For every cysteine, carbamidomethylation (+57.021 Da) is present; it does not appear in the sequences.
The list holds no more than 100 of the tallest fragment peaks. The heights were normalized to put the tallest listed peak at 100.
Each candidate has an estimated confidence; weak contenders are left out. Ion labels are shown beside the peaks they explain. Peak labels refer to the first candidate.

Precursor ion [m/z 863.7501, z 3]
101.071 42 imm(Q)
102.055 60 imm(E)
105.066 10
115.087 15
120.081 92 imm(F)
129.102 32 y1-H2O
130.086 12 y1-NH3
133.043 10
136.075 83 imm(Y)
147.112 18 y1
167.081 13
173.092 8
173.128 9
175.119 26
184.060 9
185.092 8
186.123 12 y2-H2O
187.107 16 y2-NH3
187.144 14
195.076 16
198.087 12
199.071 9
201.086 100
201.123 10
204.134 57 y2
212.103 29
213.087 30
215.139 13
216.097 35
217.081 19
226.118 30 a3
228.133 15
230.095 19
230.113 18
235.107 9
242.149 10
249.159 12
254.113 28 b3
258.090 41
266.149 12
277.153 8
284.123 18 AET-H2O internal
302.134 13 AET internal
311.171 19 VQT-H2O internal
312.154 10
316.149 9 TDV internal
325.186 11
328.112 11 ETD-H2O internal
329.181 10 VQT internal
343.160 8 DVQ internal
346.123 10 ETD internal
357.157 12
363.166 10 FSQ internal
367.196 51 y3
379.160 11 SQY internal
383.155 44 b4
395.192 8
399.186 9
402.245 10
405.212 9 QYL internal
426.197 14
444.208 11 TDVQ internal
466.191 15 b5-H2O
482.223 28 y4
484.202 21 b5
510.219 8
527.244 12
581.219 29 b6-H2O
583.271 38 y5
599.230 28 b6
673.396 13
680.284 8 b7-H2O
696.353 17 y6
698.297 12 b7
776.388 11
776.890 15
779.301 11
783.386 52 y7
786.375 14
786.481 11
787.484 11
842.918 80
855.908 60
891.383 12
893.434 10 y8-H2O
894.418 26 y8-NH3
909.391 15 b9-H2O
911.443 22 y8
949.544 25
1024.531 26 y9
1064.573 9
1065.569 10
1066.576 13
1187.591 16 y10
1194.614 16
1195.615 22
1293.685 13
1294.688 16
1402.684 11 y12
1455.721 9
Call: [-17.0265]-QAAETDVQTLFSQYLQSLTDYGK
Confidence: 99%
Elemental formula: C115H173N27O41
Calculated monoisotopic mass: 2588.2282 Da
Error: +0.1 ppm
Share of listed intensity explained: 52%
Bonds covered: 16 of 22
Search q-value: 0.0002
Protein match: Apolipoprotein A-II (Apoa2, P04638)
Protein's organism: Rattus norvegicus
Stretches of unproven order: Q1-A3, Q8-F11, S12-Q13

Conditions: The sample was prepared from Rattus norvegicus. Conditions of this sample: method: nanoLC-MS/MS, data-dependent acquisition, label-free. Protease for the digest: trypsin.